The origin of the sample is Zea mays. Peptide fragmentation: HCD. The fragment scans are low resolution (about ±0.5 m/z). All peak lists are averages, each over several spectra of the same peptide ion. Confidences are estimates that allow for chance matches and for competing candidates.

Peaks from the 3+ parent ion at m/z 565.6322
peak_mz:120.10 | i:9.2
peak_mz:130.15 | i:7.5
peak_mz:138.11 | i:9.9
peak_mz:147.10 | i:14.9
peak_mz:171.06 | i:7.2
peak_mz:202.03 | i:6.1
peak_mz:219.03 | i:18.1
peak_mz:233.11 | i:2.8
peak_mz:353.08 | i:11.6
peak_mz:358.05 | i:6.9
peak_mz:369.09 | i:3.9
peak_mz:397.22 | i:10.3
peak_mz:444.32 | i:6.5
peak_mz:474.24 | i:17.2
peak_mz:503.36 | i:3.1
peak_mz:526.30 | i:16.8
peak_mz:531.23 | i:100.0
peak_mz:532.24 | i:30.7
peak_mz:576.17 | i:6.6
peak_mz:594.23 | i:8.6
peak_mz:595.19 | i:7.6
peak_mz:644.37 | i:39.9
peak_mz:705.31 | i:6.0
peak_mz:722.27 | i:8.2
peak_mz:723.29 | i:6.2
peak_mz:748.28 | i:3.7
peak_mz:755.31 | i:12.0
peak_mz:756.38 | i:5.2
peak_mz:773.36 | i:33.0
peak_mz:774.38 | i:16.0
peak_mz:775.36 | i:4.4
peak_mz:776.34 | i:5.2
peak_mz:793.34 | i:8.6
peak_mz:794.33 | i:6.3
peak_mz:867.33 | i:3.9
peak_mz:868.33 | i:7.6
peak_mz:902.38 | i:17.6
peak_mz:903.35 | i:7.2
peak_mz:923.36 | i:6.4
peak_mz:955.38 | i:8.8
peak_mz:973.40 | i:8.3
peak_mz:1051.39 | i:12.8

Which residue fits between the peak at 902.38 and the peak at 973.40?
The residue matching the gap of 71.02 is alanine (A), residue mass 71.04.

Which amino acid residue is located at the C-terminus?
R, arginine.

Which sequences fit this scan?
KHAQEQAEELGVSLR (confidence 99%)

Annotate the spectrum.
  233.11 b4²⁺
  358.05 y3-NH3
  397.22 b7²⁺
  474.24 y4
  526.30 b9²⁺
  531.23 y5
  532.24 y5 13C
  576.17 b5-H2O
  594.23 b5
  644.37 y6
  705.31 b6-NH3
  722.27 b6
  773.36 y7
  774.38 y7 13C
  776.34 b7-NH3
  793.34 b7
  902.38 y8
  903.35 y8 13C
  973.40 y9
  1051.39 b9

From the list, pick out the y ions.
y4, y5, y6, y7, y8 and y9.